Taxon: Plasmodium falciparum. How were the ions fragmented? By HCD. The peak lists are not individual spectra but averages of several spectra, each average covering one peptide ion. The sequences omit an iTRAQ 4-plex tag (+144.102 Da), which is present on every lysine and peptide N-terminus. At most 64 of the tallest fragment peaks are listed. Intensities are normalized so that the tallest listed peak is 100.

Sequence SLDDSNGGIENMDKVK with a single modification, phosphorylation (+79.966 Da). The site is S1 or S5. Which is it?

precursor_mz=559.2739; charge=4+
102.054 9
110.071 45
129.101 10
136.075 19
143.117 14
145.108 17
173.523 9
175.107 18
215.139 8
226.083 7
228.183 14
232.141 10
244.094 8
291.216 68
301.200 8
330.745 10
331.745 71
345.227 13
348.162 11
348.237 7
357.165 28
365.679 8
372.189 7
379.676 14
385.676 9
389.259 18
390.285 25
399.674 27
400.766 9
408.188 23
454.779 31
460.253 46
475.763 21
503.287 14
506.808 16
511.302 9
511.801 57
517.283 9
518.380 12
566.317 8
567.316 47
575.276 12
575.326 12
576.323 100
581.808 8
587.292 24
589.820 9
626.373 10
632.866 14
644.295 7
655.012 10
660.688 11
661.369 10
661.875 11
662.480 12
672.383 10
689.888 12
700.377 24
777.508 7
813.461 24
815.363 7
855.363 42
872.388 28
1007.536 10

The fragment evidence, b1 at 232.141, b2 at 345.227 and b4 at 575.276, agrees with S5 but not with S1. The peptide is SLDDS[+79.9663]NGGIENMDKVK, with the modification on S5.

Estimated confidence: secure, 99%
Ion assignments: [(576.323, "y7++"), (331.745, "y3++"), (291.216, "y1"), (511.801, "y6++"), (567.316, "y7-H2O++"), (460.253, "b3"), (454.779, "y5++"), (872.388, "b8-H3PO4"), (390.285, "y2"), (389.259, "y4++"), (145.108, "whole tag"), (632.866, "y8++"), (503.287, "y6-NH3++"), (345.227, "b2"), (662.480, "y3"), (689.888, "y10++"), (575.276, "b4"), (661.875, "y9++ iso1"), (661.369, "y9++"), (232.141, "b1"), (102.054, "E immonium"), (244.094, "internal-EN"), (815.363, "b7-H3PO4"), (777.508, "y4"), (226.083, "internal-EN-H2O")]